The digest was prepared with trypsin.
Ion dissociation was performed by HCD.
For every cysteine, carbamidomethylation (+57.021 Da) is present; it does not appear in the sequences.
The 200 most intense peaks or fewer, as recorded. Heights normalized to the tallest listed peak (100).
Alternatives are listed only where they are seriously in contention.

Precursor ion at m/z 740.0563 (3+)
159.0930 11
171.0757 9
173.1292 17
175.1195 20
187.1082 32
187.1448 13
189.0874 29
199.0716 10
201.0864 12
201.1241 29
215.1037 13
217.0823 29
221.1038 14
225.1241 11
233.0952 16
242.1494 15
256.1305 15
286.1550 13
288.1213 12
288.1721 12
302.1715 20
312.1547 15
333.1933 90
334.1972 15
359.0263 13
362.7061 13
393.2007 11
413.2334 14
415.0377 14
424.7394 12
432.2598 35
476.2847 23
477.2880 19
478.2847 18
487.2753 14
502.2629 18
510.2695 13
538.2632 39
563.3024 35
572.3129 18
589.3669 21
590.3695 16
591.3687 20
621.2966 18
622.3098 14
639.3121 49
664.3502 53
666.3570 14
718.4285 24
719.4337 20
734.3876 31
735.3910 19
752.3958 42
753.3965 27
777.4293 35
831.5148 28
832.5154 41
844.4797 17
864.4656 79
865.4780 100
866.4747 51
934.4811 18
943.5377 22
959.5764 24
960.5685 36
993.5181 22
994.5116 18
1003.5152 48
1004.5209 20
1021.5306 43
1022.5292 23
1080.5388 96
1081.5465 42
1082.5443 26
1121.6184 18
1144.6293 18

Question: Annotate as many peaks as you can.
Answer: y2 at 333.1933; y3 at 432.2598; y4 at 563.3024; y5 at 664.3502; y6 at 777.4293; y7 at 864.4656; y8 at 993.5181; y9 at 1080.5388; b3 at 288.1213; b5 at 538.2632; b6 at 639.3121; b7 at 752.3958; b8 at 865.4780; b6-H2O at 621.2966; b10-H2O at 1021.5306; b18-H2O++ at 934.4811; a5 at 510.2695; int. IS-CO at 173.1292; int. SV at 187.1082; int. SE-CO at 189.0874; int. SE-H2O at 199.0716; int. IS at 201.1241; int. SE at 217.0823; int. TM at 233.0952; int. VW at 286.1550; int. SLT at 302.1715; immonium W at 159.0930; y2 M+1 at 334.1972; b7 M+1 at 753.3965; b8 M+1 at 866.4747; b10-H2O M+1 at 1022.5292; y9 M+1 at 1081.5465; y9 M+2 at 1082.5443

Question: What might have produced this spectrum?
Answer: TADLHTLISSVSESLTMVWK - 95%

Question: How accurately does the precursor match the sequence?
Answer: The error is +5.4 ppm relative to the theoretical m/z of 740.0523.

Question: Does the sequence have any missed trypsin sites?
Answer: None present.